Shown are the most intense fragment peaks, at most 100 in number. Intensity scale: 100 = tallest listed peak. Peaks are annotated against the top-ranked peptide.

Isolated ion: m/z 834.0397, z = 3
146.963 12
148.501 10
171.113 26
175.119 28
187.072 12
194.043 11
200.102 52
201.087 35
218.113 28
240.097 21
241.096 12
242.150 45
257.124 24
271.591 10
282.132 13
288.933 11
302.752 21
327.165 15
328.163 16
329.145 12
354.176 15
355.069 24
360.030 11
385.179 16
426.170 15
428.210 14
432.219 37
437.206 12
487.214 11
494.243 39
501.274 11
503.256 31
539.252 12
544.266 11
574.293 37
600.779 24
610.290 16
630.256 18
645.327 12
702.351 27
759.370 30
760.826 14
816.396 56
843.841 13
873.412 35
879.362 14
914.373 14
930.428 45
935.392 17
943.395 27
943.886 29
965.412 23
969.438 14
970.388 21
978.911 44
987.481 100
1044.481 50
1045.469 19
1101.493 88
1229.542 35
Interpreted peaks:
ion	m/z
b2	171.113
y1	175.119
int. AGA	200.102
int. AE	201.087
b3	242.150
int. GAGA	257.124
int. AGAE	329.145
y11-18(2+)	428.210
y4	432.219
y11(2+)	437.206
y13(2+)	494.243
y5	503.256
y6	574.293
y7	645.327
y8	702.351
y9	759.370
y10	816.396
y11	873.412
y12	930.428
y13-18	969.438
y14	1044.481
y15	1101.493
y17	1229.542
Rank 1: VAALASGTDGGDGAGAGAGGGGGGGGAAAGAER
Posterior probability: 90%
Precursor error: -14.5 ppm
Matched intensity: 52%
Cleavages seen: 16 of 32
Protein match: Glycerophosphodiester phosphodiesterase (CHLRE_04g219350v5, A0A2K3DU43)
Protein positions: 566-598
Precursor neutral mass: 2499.097 Da

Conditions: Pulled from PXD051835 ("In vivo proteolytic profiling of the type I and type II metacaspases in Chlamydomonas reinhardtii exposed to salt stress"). Derived from Chlamydomonas reinhardtii. Proteolysis was carried out with trypsin. For these measurements the instrument was Q Exactive HF and fragmentation was done by HCD.